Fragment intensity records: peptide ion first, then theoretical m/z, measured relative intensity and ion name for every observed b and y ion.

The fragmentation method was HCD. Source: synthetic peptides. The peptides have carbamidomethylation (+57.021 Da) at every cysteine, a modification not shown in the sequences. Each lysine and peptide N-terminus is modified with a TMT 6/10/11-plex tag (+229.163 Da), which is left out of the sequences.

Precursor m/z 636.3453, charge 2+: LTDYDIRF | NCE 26
343.254 30 b1
435.271 749 y3
553.806 50 b7++
559.329 140 b3
713.362 100 y5
722.392 10 b4
837.419 999 b5
929.436 40 y7
950.503 30 b6

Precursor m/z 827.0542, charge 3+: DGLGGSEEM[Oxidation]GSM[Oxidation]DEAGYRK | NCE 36
266.692 20 y2++
345.197 350 b1
348.224 40 y3++
376.276 190 y1
376.734 60 y4++
402.219 130 b2
412.253 470 y5++
476.774 999 y6++
515.303 200 b3
532.377 10 y2
534.288 100 y7++
572.324 110 b4
607.805 30 y8++
629.346 100 b5
651.321 20 y9++
679.832 60 y10++
716.378 110 b6
752.462 40 y4
753.350 40 y11++
823.499 60 y5
845.420 240 b7
952.541 80 y6
974.463 270 b8
982.930 20 y16++
1067.568 40 y7
1067.983 30 y18++
1121.498 80 b9
1178.520 20 b10
1265.552 10 b11
1301.636 10 y9
1527.614 10 b13

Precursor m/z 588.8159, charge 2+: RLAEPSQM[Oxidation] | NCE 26
166.053 270 y1
294.112 80 y2
350.221 170 b4++
386.271 100 b1
398.748 100 b5++
442.264 160 b6++
478.197 679 y4
506.293 999 b7++
570.393 160 b3
699.435 939 b4
883.520 230 b6
1011.578 340 b7

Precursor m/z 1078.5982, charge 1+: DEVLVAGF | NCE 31
345.197 110 b1
474.240 470 b2
573.308 729 b3
686.392 999 b4
785.461 539 b5
856.498 220 b6
913.519 60 b7

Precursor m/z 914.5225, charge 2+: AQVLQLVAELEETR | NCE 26
175.119 340 y1
276.167 999 y2
301.207 659 b1
405.209 420 y3
429.266 649 b2
528.334 889 b3
534.252 140 y4
641.418 619 b4
647.336 549 y5
769.477 559 b5
776.378 200 y6
847.416 559 y7
882.561 609 b6
946.484 500 y8
981.629 629 b7
1052.667 310 b8
1059.568 470 y9
1181.709 490 b9
1187.627 480 y10
1300.711 669 y11
1399.779 300 y12
1423.836 250 b11
1527.838 340 y13
1552.878 340 b12
1653.926 70 b13

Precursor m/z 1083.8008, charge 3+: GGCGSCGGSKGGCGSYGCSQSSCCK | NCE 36
287.192 178 b1
344.213 143 b2
376.276 464 y1
504.244 178 b3
536.306 464 y2
648.297 178 b5
683.834 464 b10++
696.337 392 y3
712.345 214 b11++
740.855 178 b12++
783.369 714 y4
808.328 214 b6
820.871 357 b13++
849.382 285 b14++
865.349 178 b7
870.401 820 y5
892.898 571 b15++
922.371 250 b8
974.429 606 b16++
998.460 321 y6
1002.940 321 b17++
1009.403 285 b9
1082.955 392 b18++
1085.492 606 y7
1121.000 250 y16++
1126.471 178 b19++
1164.516 178 y17++
1190.501 428 b20++
1221.537 571 y19++
1234.017 214 b21++
1245.522 392 y8
1301.552 285 y20++
1302.544 999 y9
1366.661 285 b10
1453.595 178 y23++
1465.607 250 y10
1609.661 250 y12
1883.734 178 y15

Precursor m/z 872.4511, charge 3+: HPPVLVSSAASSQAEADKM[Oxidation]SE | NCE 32
330.705 468 b4++
367.229 905 b1
382.128 94 y3
387.247 968 b5++
436.781 999 b6++
480.297 687 b7++
523.813 531 b8++
559.332 500 b9++
594.851 843 b10++
638.367 281 b11++
660.403 187 b4
681.883 156 b12++
739.386 375 y4
745.912 281 b13++
773.487 437 b5
781.430 375 b14++
845.952 187 b15++
854.413 624 y5
925.450 656 y6
1054.492 624 y7
1117.657 312 b9
1125.530 718 y8
1188.694 281 b10
1253.588 187 y9
1340.620 187 y10
1427.652 312 y11
1498.689 156 y12

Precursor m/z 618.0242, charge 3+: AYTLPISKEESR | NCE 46
175.119 430 y1
262.151 709 y2
301.207 719 b1
391.194 200 y3
439.251 20 y5++
464.271 689 b2
482.767 30 y6++
520.236 60 y4
565.318 999 b3
587.835 160 y8++
644.377 30 y9++
678.402 500 b4
694.901 20 y10++
877.494 30 y5
888.539 40 b6
964.526 120 y6
975.571 30 b7
1077.610 60 y7
1174.663 400 y8
1287.747 50 y9
1388.795 30 y10

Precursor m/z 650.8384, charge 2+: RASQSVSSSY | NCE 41
182.081 999 y1
269.113 659 y2
380.219 879 b5++
386.271 200 b1
429.753 430 b6++
473.269 639 b7++
516.785 110 b8++
544.340 90 b3
672.399 220 b4
759.431 559 b5
858.500 200 b6
945.531 190 b7
1032.564 120 b8

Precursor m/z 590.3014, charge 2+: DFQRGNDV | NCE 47
118.086 70 y1
233.113 100 y2
345.197 999 b1
388.716 100 b4++
404.178 10 y4
417.227 20 b5++
474.248 80 b6++
492.266 649 b2
531.762 120 b7++
560.279 50 y5
620.324 480 b3
688.337 40 y6
835.406 310 y7

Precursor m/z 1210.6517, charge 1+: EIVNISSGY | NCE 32
239.103 10 y2
359.213 400 b1
472.297 470 b2
571.365 500 b3
685.408 999 b4
798.492 420 b5
885.524 220 b6
972.556 80 b7
1029.578 70 b8